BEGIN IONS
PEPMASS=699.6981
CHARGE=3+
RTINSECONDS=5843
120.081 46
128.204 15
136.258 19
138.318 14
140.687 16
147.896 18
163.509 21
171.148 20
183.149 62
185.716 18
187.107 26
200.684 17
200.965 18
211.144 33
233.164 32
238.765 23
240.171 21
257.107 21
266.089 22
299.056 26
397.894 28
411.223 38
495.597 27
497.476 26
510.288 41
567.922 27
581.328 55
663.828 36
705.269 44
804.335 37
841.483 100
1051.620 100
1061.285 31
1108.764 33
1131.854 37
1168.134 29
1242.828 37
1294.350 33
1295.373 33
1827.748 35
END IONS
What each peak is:
mz,ion
841.483,y7
1051.620,y9
581.328,y5
120.081,imm. F
705.269,b6
510.288,y4
411.223,y3
804.335,b7
Suggested sequence: QEM(ox)GWGVLEPLFIAVYTK
How sure: strong
Calculated monoisotopic mass: 2096.0652 Da; Error: +3.4 ppm; Explained intensity: 35%; Bonds covered: 7 of 17; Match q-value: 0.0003; Protein match: DUF2059 domain-containing protein (THSYN_27125, A0A2K8UFG7); Protein positions: 93-110; Taxon: Candidatus Thiodictyon; Neutral mass: 2096.072 Da

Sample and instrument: The origin of the sample is Candidatus Thiodictyon syntrophicum str. Cad16. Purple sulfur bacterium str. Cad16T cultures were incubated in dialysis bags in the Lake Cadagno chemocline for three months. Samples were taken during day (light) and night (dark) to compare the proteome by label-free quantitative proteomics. Cell pellets lysed in sodium deoxycholate, sonicated, digested with iST kit; nanoLC C18 column, Q Exactive DDA, label-free quantification with MaxQuant. Conditions of this sample: strain: Cad16T; genome: GCA_002813775.1; material: cells from in situ dialysis bag culture; medium: autotrophic Pfennig's medium II; setting: Lake Cadagno chemocline, in situ. The protease here was trypsin. Setup: Q Exactive, HCD.